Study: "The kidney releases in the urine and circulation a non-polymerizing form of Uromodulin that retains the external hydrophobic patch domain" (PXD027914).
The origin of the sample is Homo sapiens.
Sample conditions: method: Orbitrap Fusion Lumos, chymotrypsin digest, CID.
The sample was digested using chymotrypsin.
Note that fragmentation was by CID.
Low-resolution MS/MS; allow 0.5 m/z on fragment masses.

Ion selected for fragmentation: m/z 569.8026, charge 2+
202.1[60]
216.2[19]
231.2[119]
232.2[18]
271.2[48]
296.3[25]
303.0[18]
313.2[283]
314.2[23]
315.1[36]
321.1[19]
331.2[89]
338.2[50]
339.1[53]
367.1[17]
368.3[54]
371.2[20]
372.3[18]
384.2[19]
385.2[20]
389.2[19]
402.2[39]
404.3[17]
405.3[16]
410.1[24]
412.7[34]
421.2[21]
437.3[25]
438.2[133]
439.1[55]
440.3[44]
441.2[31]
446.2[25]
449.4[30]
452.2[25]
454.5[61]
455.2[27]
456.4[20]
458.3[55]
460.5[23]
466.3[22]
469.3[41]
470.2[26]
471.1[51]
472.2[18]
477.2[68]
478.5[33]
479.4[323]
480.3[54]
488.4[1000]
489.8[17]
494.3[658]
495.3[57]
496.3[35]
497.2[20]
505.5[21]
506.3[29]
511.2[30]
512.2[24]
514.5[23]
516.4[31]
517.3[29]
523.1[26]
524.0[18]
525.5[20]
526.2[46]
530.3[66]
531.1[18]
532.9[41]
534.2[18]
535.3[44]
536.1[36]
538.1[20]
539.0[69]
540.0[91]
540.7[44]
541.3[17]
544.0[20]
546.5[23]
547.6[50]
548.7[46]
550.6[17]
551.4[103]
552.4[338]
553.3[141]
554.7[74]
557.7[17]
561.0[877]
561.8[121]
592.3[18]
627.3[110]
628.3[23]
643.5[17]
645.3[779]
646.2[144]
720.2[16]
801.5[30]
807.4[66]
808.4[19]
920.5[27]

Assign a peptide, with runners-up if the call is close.
SNISKDRRY
Confidence: near certain, 99%

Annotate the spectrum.
y_2 338.2, y_3 494.3, b_2 202.1, b_3 315.1, b_4 402.2, b_5 530.3, b_6 645.3, b_7 801.5, b_8^2+ 479.4, y_3-NH3 477.2, y_6-NH3 807.4, y_7-NH3 920.5, b_4-NH3 385.2, b_6-H2O 627.3, prec-H2O^2+ 561.0, y_3 13C 495.3, b_6 13C 646.2, y_6-NH3 13C 808.4

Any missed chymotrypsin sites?
No missed cleavages.

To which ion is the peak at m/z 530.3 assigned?
It is b_5 at m/z 530.3: the first 5 residues (SNISK), charge 1+.